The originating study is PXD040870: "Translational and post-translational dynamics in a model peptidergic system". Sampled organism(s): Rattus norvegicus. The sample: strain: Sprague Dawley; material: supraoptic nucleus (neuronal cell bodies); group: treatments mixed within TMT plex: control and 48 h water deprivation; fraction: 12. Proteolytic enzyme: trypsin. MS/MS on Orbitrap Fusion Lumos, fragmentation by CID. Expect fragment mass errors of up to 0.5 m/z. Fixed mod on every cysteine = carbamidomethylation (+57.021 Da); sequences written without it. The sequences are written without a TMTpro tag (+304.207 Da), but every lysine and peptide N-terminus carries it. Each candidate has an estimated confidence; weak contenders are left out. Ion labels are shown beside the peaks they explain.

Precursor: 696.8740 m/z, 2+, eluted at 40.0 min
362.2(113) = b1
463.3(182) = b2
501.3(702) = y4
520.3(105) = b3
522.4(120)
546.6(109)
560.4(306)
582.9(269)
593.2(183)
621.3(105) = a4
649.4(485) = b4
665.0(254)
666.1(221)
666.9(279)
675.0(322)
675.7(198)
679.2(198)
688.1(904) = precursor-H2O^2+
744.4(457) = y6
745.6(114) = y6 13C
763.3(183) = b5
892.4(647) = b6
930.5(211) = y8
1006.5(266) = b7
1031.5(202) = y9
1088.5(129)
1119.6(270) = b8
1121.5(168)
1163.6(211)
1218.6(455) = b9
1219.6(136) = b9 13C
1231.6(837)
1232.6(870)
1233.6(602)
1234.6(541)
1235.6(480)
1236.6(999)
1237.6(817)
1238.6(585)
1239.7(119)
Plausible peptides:
#1 GTGENENLVR	99%
Chemical formula: C51[13C]7H98N16[15N]2O21
Theoretical neutral mass: 1391.7329 Da
Precursor mass error: +0.4 ppm
Share of listed intensity explained: 39%
Bonds covered: 9 of 9
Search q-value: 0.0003
From protein: PHD finger protein 14 (Phf14, A0A8I6ASZ4)
Measured neutral mass: 1391.733 Da